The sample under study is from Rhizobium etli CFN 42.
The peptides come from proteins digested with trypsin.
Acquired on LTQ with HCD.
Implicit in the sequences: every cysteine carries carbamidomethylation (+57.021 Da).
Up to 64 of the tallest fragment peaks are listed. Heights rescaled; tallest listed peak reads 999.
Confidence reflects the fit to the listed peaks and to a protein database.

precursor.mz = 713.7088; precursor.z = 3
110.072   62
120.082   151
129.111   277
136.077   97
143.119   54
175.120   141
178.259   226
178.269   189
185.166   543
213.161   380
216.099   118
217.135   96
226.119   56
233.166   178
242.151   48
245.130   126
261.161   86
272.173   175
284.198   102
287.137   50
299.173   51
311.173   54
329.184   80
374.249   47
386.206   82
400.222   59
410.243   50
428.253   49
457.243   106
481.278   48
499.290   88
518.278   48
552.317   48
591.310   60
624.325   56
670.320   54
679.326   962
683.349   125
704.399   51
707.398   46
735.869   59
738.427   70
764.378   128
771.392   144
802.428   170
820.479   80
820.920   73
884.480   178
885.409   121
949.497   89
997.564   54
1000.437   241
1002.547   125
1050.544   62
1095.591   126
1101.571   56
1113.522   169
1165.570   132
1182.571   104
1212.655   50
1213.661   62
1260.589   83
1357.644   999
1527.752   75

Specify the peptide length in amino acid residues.
19 residues.

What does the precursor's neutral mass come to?
The calculation (m/z − 1.00728) × 3 returns 2138.105 Da.

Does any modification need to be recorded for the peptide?
No, none to report.

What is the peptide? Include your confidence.
IVASQLGIPFIDSDHEIER
P(correct): 0.99

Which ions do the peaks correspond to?
mz,ion
110.072,imm. H
120.082,imm. F
175.120,y1+
185.166,a2+
213.161,b2+
216.099,internal SQ
217.135,internal PF-CO
233.166,internal FI-CO
242.151,internal QL
245.130,internal PF
261.161,internal FI
284.198,b3+
287.137,y2-NH3+
299.173,internal QLG
311.173,internal SQL-H2O
329.184,internal SQL
386.206,internal VASQ
400.222,y3-NH3+
481.278,b5-H2O+
499.290,b5+
670.320,y11-H2O++
679.326,y11++
683.349,y5+
735.869,y12++
764.378,y13++
820.920,y14++
885.409,y7+
1000.437,y8+
1113.522,y9+
1260.589,y10+
1357.644,y11+
1527.752,y13+

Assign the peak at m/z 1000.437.
m/z 1000.437 is y8+: the last 8 residues (DSDHEIER), charge 1+.

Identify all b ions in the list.
b2, b3 and b5.